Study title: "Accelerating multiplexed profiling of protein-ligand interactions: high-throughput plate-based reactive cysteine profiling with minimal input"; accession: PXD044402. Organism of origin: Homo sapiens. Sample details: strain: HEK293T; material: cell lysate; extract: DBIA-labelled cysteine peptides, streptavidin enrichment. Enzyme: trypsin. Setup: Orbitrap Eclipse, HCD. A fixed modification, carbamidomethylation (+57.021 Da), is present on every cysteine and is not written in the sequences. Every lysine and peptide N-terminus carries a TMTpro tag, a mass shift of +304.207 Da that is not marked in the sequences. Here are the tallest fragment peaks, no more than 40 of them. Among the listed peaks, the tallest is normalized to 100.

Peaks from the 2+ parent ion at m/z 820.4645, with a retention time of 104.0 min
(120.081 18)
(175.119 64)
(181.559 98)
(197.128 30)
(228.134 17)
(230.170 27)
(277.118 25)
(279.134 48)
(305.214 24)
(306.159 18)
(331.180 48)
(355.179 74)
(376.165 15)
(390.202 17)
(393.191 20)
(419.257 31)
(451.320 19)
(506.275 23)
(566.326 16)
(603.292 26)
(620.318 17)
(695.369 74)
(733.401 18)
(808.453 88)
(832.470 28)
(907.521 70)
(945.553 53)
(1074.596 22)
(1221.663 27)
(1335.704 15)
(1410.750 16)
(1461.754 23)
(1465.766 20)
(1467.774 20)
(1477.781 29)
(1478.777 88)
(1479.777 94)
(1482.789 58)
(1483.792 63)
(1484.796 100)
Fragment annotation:
- 175.119: y1
- 306.159: y2
- 393.191: y3
- 506.275: y4
- 620.318: y5
- 733.401: y6
- 832.470: y7
- 945.553: y8
- 1074.596: y9
- 1221.663: y10
- 419.257: b1
- 566.326: b2
- 695.369: b3
- 808.453: b4
- 907.521: b5
- 376.165: y3-NH3
- 603.292: y5-NH3
- 390.202: int(FEL)
- 120.081: imm F
- 305.214: whole tag
Rank 1: NFELVINLSMR (near certain)
PTMs: only the fixed ones | Theoretical neutral mass: 1638.9088 Da | Mass error: +3.4 ppm | Intensity explained: 42% | From protein: Multifunctional protein CAD (CAD, P27708) | Neutral mass: 1638.914 Da